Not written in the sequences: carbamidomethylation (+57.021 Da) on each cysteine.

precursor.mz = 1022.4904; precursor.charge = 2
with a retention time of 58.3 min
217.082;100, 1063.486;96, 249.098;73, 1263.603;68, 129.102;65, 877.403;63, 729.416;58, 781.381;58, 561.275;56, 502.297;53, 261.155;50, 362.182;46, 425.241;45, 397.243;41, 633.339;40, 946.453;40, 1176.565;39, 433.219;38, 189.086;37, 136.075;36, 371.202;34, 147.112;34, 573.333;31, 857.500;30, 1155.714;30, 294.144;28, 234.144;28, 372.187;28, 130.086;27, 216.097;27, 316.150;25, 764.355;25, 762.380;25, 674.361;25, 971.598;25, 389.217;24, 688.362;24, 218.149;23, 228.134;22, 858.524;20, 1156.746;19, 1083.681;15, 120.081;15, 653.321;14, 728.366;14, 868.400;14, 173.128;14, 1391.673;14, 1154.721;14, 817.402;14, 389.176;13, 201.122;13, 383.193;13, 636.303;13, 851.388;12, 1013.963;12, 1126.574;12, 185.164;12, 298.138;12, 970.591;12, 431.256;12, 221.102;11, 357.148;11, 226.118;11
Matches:
#1 (-17.03)-QTVINNQSLWDEMLQNK: 0.99
PTMs: cyclisation to pyroglutamate on the N-terminus; Molecular formula: C88H138N24O30S; Calculated mass: 2042.9731 Da; Mass error: -3.4 ppm; Bond coverage: 12 of 16; Observed mass: 2042.966 Da
Fragment ions:
217.082;100 ?, 1063.486;96 y8, 249.098;73 ?, 1263.603;68 y10, 129.102;65 y1-18, 877.403;63 y7, 729.416;58 ?, 781.381;58 b7, 561.275;56 ?, 502.297;53 y4, 261.155;50 y2, 362.182;46 ?, 425.241;45 b4, 397.243;41 a4, 633.339;40 y5, 946.453;40 ?, 1176.565;39 y9, 433.219;38 ?, 189.086;37 ?, 136.075;36 ?, 371.202;34 y3-18, 147.112;34 y1, 573.333;31 ?, 857.500;30 ?, 1155.714;30 ?, 294.144;28 b3-18, 234.144;28 ?, 372.187;28 y3-17, 130.086;27 y1-17, 216.097;27 internal QS, 316.150;25 ?, 764.355;25 b7-17, 762.380;25 y6, 674.361;25 ?, 971.598;25 ?, 389.217;24 y3, 688.362;24 ?, 218.149;23 ?, 228.134;22 internal IN, 858.524;20 ?, 1156.746;19 ?, 1083.681;15 ?, 120.081;15 ?, 653.321;14 b6, 728.366;14 ?, 868.400;14 b8, 173.128;14 internal TV-28, 1391.673;14 y11, 1154.721;14 ?, 817.402;14 ?, 389.176;13 ?, 201.122;13 internal TV, 383.193;13 ?, 636.303;13 b6-17, 851.388;12 b8-17, 1013.963;12 p-17^2+, 1126.574;12 ?, 185.164;12 ?, 298.138;12 ?, 970.591;12 ?, 431.256;12 ?, 221.102;11 ?, 357.148;11 ?, 226.118;11 ?

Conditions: The sample was sourced from Homo sapiens. MS2 fragmentation method: HCD.